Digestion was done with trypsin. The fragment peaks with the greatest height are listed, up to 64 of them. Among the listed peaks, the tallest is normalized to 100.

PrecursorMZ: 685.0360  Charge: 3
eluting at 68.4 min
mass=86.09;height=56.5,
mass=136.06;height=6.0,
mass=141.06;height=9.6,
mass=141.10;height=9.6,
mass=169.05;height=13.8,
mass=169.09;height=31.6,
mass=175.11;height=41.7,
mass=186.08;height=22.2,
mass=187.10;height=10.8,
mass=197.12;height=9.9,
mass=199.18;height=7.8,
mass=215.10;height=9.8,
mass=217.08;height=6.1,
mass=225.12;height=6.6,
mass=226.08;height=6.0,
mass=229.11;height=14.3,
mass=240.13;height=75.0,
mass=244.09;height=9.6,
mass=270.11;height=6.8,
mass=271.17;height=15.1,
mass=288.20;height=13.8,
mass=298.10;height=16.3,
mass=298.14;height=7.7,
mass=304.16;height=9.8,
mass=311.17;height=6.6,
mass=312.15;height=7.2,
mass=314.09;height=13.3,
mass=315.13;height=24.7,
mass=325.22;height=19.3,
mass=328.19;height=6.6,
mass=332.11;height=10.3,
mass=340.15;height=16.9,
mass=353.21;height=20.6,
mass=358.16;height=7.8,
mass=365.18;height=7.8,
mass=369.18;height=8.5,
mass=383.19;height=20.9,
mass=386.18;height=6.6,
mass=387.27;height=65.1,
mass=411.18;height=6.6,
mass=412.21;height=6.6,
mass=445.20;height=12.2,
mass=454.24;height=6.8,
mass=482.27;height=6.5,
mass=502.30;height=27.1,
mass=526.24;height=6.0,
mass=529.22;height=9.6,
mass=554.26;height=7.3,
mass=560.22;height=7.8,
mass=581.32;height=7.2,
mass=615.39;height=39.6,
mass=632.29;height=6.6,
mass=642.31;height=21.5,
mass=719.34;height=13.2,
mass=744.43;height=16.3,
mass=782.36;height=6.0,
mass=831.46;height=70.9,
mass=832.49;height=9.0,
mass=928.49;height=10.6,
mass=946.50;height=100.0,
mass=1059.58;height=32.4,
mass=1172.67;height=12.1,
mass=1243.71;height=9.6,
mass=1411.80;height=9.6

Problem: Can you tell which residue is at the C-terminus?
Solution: Arginine, R.

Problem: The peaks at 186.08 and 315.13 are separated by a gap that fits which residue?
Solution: Delta = 129.05; match: glutamate (E) (residue mass 129.04).

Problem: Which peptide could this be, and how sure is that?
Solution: ANEIDVPAALIDSEIDVLR
Confidence in the match: near certain

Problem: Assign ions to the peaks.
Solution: 946.50 = y8, 831.46 = y7, 387.27 = y3, 86.09 = immonium L/I, 175.11 = y1, 615.39 = y5, 1059.58 = y9, 502.30 = y4, 315.13 = b3, 186.08 = b2, 642.31 = b6, 383.19 = internal-DVPA, 353.21 = internal-PAAL, 340.15 = internal-EID-H2O, 298.10 = b3-NH3, 744.43 = y6, 271.17 = y2-NH3, 169.05 = b2-NH3, 288.20 = y2, 314.09 = internal-DSE-H2O, 445.20 = internal-IDSE, 1172.67 = y10, 187.10 = internal-DV-CO, 928.49 = y8-H2O, 332.11 = internal-DSE, 215.10 = internal-DV, 1411.80 = y13, 1243.71 = y11, 358.16 = internal-EID, 312.15 = internal-DVP, 581.32 = internal-PAALID, 411.18 = b4-NH3, 328.19 = internal-IDV, 217.08 = internal-SE